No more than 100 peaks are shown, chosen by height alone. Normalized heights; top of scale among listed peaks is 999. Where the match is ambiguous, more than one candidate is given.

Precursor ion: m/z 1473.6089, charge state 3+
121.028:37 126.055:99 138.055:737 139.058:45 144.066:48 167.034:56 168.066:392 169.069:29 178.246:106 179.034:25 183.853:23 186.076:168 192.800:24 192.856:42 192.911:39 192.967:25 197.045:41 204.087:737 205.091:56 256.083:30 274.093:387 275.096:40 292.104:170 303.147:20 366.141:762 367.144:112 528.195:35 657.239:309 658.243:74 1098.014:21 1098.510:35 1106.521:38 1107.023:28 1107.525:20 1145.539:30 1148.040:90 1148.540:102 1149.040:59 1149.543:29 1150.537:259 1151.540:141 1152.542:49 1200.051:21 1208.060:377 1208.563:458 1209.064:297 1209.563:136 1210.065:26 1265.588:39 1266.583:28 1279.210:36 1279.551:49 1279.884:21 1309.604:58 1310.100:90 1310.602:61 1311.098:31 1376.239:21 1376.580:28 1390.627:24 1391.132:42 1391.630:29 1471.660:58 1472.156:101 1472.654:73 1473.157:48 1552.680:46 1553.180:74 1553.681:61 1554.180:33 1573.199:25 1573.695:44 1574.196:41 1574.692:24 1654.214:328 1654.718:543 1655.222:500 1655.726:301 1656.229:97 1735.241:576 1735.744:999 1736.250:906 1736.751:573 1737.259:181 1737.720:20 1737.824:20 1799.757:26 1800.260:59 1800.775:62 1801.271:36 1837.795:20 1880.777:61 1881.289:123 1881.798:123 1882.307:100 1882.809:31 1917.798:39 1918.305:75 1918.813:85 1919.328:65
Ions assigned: [(1150.54, "b11"), (1737.82, "b17"), (303.15, "b2-NH3"), (138.06, "HexNAc fragment"), (144.07, "HexNAc fragment"), (168.07, "HexNAc-2H2O"), (186.08, "HexNAc-H2O"), (204.09, "HexNAc"), (274.09, "NeuAc-H2O"), (292.10, "NeuAc"), (366.14, "HexHexNAc"), (528.20, "Hex2HexNAc"), (657.24, "HexHexNAcNeuAc"), (1106.52, "Y0(2+)"), (1208.06, "Y1(2+)"), (1309.60, "Y2(2+)"), (1390.63, "Y3(2+)"), (1471.66, "Y4(2+)"), (1552.68, "Y5(2+)"), (139.06, "HexNAc fragment isotope"), (169.07, "HexNAc-2H2O isotope"), (205.09, "HexNAc isotope"), (275.10, "NeuAc-H2O isotope"), (367.14, "HexHexNAc isotope"), (658.24, "HexHexNAcNeuAc isotope"), (1107.02, "Y0(2+) isotope"), (1107.53, "Y0(2+) 2nd isotope"), (1151.54, "b11 isotope"), (1152.54, "b11 2nd isotope"), (1208.56, "Y1(2+) isotope"), (1209.06, "Y1(2+) 2nd isotope"), (1209.56, "Y1(2+) 3rd isotope"), (1310.10, "Y2(2+) isotope"), (1310.60, "Y2(2+) 2nd isotope"), (1311.10, "Y2(2+) 3rd isotope"), (1391.13, "Y3(2+) isotope"), (1391.63, "Y3(2+) 2nd isotope"), (1472.16, "Y4(2+) isotope"), (1472.65, "Y4(2+) 2nd isotope"), (1473.16, "Y4(2+) 3rd isotope"), (1553.18, "Y5(2+) isotope"), (1553.68, "Y5(2+) 2nd isotope"), (1554.18, "Y5(2+) 3rd isotope")]
Candidate sequences:
1. YRGTAGNALMDGASQLMGEN(+2204.77)R at M+2 - good, 90%
Modifications: an N-glycan of composition HexNAc4Hex5NeuAc2 on N20
Formula: C173H282N36O93S2
Monoisotopic mass: 4415.7885 Da
Backbone bonds with an ion: 2 of 20
Organism: Homo sapiens
Precursor neutral mass: 4417.805 Da (M+2 peak)

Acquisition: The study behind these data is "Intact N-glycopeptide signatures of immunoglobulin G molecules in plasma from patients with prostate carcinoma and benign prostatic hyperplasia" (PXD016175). Source species: Homo sapiens. Sample conditions: material: blood plasma, purified IgG; clinical group: prostate carcinoma; extract: HILIC N-glycopeptide enrichment. Protease: trypsin. Fragment spectra were generated by HCD and measured on Orbitrap Fusion Lumos.